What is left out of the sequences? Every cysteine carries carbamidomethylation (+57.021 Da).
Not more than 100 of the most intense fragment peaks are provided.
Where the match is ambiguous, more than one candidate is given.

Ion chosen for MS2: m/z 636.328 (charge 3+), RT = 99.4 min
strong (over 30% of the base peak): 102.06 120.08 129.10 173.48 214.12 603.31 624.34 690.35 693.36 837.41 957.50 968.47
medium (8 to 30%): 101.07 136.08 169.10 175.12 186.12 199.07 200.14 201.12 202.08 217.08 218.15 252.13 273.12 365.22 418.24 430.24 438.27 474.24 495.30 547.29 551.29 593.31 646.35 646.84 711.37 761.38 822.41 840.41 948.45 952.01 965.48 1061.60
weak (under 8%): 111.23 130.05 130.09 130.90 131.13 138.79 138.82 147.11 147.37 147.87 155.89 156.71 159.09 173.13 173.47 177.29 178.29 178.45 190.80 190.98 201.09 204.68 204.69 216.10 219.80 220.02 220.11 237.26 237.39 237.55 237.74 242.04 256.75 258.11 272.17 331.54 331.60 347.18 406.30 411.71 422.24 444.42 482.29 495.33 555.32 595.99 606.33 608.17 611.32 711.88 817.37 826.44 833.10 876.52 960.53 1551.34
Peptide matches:
1) GGVSSIAAAEVQMLYSPAR, 90%
PTMs: none
Formula: C82H135N23O27S
Monoisotopic mass: 1905.9618 Da
Intensity explained: 10%
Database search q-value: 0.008
Protein match: Menaquinone reductase, molybdopterin-binding-like subunit (qrcB, Q72E84)
Order not shown by the fragments: G1-V3, S4-L14, S16-A18
Labelled peaks: 214.12 b3, 102.06 Imm-E, 136.08 Imm-Y, 593.31 y5, 101.07 Imm-Q, 175.12 y1, 430.24 y4, 186.12 a3
Probably co-isolated: VNVSIKPSALYSQAKPVDVEGSVR/4 at m/z 636.60, with 547.29 y5, 646.35 y6, 761.38 y7, 957.50 y9

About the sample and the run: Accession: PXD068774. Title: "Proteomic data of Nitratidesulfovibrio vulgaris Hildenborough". The sample was sourced from Nitratidesulfovibrio vulgaris str. Hildenborough. Conditions of this sample: strain: Hildenborough DSM 644; material: whole cell pellet; treatment: no sulfamethoxazole; dose: 0 µM; medium: hydrogen, acetate, sulfate; time: day 31, late stationary phase; extract: tryptic digest of crude extract. The proteins had been digested by trypsin. The peptide ions were fragmented by HCD; the mass spectrometer was Orbitrap Fusion.